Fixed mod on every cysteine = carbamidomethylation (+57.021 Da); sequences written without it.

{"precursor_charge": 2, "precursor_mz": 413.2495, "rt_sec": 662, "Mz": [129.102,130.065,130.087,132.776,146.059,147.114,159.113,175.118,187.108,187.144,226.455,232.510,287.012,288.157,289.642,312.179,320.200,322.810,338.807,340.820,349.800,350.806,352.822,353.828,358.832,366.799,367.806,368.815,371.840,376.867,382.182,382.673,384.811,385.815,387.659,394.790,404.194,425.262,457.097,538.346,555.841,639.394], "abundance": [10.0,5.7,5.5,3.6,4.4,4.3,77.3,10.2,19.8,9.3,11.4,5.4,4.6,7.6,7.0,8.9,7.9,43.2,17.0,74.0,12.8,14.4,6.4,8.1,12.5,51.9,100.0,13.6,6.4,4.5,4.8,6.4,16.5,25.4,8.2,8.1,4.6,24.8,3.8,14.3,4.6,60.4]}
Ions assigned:
a2+	159.11
y1+	175.12
b2+	187.11
b3+	288.16
y2+	312.18
y5++	320.20
y3+	425.26
y4+	538.35
y5+	639.39
Proposed sequence: SVTLIHR 0.98
Modifications: none | Chemical formula: C36H64N12O10 | Error: -2.9 ppm | Intensity explained: 31% | Backbone bonds with an ion: 5 of 6 | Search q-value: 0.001

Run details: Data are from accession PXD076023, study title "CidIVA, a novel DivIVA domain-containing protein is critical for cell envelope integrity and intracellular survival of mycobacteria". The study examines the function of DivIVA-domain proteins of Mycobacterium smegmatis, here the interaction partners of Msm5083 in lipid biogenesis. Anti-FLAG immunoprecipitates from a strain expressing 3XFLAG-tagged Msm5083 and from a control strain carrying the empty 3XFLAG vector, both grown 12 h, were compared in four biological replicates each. The sample was digested using trypsin. Setup: orbitrap, HCD.